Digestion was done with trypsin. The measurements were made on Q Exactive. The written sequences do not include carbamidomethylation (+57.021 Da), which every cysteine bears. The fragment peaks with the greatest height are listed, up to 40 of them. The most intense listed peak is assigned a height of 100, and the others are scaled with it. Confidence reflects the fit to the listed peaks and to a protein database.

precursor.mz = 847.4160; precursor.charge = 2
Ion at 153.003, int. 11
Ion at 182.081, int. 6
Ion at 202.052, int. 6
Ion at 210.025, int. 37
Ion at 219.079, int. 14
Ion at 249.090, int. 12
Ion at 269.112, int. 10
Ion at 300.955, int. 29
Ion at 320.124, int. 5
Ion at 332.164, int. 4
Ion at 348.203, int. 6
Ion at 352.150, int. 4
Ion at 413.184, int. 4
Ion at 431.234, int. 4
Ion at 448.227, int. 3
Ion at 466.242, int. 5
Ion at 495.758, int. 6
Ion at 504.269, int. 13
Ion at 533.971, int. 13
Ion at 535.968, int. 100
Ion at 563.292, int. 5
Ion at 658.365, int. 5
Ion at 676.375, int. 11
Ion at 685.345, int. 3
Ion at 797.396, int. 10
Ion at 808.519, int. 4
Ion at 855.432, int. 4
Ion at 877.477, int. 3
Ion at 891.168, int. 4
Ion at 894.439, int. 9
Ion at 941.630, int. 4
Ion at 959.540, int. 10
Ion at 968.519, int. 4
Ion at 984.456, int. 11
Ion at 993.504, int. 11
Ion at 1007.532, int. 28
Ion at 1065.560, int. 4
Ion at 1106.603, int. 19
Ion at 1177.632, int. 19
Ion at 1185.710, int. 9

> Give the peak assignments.
b9 at 1007.532 | b11 at 1177.632 | b10 at 1106.603 | b9^2 at 504.269 | b6 at 676.375 | y2 at 269.112 | y1 at 182.081 | b3 at 348.203 | b9-17^2 at 495.758 | b6-18 at 658.365 | int. AM(ox)T at 320.124 | int. HLTN at 466.242 | int. PHLTN at 563.292 | y3-18 at 352.150

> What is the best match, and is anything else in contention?
1) LPHLTNPYAVAM(ox)TSY (confident, 99%)

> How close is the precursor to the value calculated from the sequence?
Taking 847.4163 as the calculated m/z, the error equals -0.4 ppm.

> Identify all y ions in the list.
y1 and y2.

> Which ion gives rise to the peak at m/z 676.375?
mz=676.375; ion=b6; description=the first 6 residues (LPHLTN), charge 1+